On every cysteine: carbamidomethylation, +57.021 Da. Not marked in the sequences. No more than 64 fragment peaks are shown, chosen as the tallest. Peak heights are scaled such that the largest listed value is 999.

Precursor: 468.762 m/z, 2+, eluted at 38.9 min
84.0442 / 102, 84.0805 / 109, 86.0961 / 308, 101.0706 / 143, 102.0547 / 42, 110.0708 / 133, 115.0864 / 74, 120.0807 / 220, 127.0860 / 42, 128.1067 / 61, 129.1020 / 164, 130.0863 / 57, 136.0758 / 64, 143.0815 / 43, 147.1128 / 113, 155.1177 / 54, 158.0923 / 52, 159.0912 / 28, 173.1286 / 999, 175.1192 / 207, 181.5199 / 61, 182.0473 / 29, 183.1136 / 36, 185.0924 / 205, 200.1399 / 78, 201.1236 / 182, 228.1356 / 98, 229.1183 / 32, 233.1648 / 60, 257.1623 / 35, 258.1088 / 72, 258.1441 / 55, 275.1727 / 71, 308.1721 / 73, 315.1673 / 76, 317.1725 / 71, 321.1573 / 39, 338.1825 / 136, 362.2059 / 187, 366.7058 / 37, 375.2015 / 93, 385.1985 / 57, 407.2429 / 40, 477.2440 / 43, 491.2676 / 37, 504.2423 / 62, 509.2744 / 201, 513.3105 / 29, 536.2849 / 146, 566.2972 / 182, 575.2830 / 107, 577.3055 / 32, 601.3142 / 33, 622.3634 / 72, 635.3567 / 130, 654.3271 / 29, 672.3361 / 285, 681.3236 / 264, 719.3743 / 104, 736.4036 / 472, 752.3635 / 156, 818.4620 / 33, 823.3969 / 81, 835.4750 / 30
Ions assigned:
147.11: y1 +K
275.17: y2 +Q
362.21: y3 +S
509.27: y4 +F
622.36: y5 +L
736.40: y6 +N
835.48: y7 +V
201.12: b2 +TV
315.17: b3 +N
129.10: y1-18
130.09: y1-17
257.16: y2-18
258.14: y2-17
491.27: y4-18
719.37: y6-17
183.11: b2-18
173.13: a2
200.14: internal NL-28
228.14: internal NL
375.20: internal NLF
84.04: imm(Q-17)
84.08: imm(K-17)
86.10: imm(L/I)
101.07: imm(Q)
120.08: imm(F)
Shortlist:
- TVNLFSQK (confidence 0.99)
Molecular formula: C42H69N11O13
Calculated monoisotopic mass: 935.5076 Da
Bonds covered: 7 of 7
Species: Toxoplasma gondii
Measured neutral mass: 935.509 Da

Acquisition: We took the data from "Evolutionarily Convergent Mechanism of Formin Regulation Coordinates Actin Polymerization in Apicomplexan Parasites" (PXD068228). Source organism: Toxoplasma gondii ME49. Sample conditions: strain: ME49; extract: in-gel tryptic digest. Digestion was done with trypsin. Spectrometer: Orbitrap Eclipse.